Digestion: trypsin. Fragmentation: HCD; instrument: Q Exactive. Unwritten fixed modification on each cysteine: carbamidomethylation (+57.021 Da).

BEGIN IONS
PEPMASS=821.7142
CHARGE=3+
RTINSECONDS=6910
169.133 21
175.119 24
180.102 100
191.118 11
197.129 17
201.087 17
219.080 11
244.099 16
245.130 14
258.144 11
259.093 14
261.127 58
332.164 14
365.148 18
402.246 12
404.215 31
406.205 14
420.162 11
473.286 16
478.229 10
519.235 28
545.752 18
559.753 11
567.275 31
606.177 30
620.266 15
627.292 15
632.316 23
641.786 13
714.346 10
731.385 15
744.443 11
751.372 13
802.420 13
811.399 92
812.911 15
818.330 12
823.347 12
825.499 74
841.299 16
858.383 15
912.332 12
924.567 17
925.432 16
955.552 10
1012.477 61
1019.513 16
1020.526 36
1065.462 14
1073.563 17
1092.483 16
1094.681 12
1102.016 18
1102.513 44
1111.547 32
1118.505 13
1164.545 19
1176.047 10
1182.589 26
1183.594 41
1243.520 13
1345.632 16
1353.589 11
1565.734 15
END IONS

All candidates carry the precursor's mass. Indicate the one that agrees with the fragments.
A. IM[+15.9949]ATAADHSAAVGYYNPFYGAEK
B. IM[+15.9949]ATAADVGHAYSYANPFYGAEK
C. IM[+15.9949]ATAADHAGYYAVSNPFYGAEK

Option: C; peptide: IM[+15.9949]ATAADHAGYYAVSNPFYGAEK.

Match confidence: very strong
Peak identities: b2-CH4SO (197.129), y2-H2O (258.144), b2 (261.127), b3 (332.164), y4 (404.215), y7 2+ (406.205), b11 2+ (559.753), y5 (567.275), y6 (714.346), y7 (811.399), y8 (925.432), y9 (1012.477), y21 2+ (1102.016), y21 2+ M+1 (1102.513), y10 (1111.547), b11 (1118.505), y11 (1182.589), y12 (1345.632), y14 (1565.734)